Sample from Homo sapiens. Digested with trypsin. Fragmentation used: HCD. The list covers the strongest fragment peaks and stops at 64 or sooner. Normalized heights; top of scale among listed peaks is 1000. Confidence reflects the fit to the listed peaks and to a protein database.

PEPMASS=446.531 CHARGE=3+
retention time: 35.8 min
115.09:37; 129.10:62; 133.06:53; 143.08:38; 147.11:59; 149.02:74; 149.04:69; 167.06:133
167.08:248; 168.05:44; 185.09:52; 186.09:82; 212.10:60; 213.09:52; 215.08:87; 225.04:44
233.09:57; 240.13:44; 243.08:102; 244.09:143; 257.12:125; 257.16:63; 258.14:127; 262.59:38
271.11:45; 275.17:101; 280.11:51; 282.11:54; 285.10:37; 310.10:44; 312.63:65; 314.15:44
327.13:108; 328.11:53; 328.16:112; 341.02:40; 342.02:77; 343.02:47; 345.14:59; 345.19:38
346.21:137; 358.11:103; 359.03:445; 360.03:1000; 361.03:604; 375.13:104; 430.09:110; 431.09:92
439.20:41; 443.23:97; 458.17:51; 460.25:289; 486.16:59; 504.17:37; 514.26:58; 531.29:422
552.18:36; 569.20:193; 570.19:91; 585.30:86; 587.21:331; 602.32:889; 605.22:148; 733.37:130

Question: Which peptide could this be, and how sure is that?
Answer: EMDQTMAANAQK
Match confidence: 99%
Not ruled out: -

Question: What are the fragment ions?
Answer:
m/z 602.32: y6
m/z 531.29: y5
m/z 587.21: b5-H2O
m/z 460.25: y4
m/z 605.22: b5
m/z 346.21: y3
m/z 733.37: y7
m/z 258.14: y2-NH3
m/z 257.12: int. AAN
m/z 328.16: int. AANA
m/z 327.13: int. DQT-H2O
m/z 375.13: int. MDQ
m/z 358.11: b3-H2O
m/z 243.08: b2-H2O
m/z 275.17: y2
m/z 443.23: y4-NH3
m/z 585.30: y6-NH3
m/z 257.16: y2-H2O
m/z 129.10: y1-H2O
m/z 345.14: int. DQT
m/z 486.16: b4-H2O
m/z 147.11: y1
m/z 514.26: y5-NH3
m/z 233.09: a2
m/z 314.15: int. NAQ
m/z 504.17: b4

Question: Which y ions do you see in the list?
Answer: y1, y2, y3, y4, y5, y6 and y7.

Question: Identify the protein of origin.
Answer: UMP-CMP kinase (CMPK1, P30085), residues 75 to 86.